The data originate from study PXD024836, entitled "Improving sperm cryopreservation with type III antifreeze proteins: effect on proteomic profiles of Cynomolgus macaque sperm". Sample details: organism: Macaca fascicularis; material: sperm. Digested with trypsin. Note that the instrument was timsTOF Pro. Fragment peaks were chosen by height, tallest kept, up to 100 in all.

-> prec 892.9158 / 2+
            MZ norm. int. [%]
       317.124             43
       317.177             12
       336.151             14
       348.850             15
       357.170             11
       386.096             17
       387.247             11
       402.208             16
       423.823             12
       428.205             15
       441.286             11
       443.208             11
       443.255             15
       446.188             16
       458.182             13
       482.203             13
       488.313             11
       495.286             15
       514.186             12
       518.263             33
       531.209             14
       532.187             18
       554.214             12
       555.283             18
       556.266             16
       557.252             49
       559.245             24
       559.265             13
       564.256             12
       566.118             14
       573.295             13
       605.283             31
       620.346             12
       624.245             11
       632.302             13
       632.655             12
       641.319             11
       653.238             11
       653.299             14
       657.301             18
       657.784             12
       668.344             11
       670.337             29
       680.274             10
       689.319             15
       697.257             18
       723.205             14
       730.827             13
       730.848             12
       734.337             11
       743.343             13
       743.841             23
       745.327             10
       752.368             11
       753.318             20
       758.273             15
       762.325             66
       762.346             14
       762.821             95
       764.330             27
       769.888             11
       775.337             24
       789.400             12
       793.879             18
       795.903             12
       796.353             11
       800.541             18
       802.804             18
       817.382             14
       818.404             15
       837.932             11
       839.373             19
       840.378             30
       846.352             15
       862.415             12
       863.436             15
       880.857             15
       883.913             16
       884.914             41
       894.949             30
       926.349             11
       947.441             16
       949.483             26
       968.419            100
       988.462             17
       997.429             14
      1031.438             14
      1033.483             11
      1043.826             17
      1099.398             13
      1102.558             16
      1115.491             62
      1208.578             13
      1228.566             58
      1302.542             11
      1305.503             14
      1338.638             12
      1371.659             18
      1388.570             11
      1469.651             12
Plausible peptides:
1. AEVQELFESFSADGQK, 99%
Mods: none | Formula: C78H117N19O29 | Monoisotopic mass: 1783.8265 Da | Mass error: -5.3 ppm | Share of listed intensity explained: 26% | Bond coverage: 10 of 15
Peak identities:
428.205 b4
518.263 y5
557.252 b5
605.283 y6
653.299 b6-NH3
670.337 b6
734.337 y7-H2O
743.343 y13^2
743.841 y13^2 M+1
752.368 y7
839.373 y8
883.913 precursor-H2O^2
968.419 y9
1033.483 b9
1115.491 y10
1228.566 y11
1338.638 b12